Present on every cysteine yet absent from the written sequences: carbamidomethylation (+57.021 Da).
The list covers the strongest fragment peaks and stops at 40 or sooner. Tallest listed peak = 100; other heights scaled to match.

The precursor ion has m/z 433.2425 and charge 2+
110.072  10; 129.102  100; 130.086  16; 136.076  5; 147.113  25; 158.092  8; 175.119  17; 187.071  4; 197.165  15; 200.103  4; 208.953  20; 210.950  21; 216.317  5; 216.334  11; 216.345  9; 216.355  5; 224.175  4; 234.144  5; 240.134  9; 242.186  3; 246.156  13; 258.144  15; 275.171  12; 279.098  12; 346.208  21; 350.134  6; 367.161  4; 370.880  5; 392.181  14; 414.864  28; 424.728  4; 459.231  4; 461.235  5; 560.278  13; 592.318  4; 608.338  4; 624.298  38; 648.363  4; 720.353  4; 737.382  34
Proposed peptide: KLYDAQK
Confidence in the match: confident, 99%
Other possibilities: none
Molecular formula: C39H64N10O12 | Calculated mass: 864.4705 Da | Mass error: -0.1 ppm | Neutral mass: 864.470 Da | Order not fixed by the main ion series: none
Interpreted peaks: 129.102: y1-H2O; 130.086: y1-NH3; 136.076: immonium Y; 147.113: y1; 224.175: b2-H2O; 242.186: b2; 258.144: y2-NH3; 275.171: y2; 346.208: y3; 350.134: int(YDA); 392.181: int(LYD); 424.728: prec-NH3^2; 461.235: y4; 624.298: y5; 720.353: y6-NH3; 737.382: y6

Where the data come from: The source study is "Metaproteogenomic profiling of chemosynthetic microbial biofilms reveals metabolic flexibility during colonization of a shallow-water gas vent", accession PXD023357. Conditions of this sample: organism: microbial mat metagenome (Epsilon- and Gammaproteobacteria); material: filamentous microbial biofilm; setting: shallow-water marine gas vent, about 3 m depth; extract: total protein, Laemmli buffer and urea, in-gel trypsin digest; method: label-free nanoLC-MS/MS, C18, Q Exactive HF, data-dependent acquisition. The proteins were cleaved with trypsin.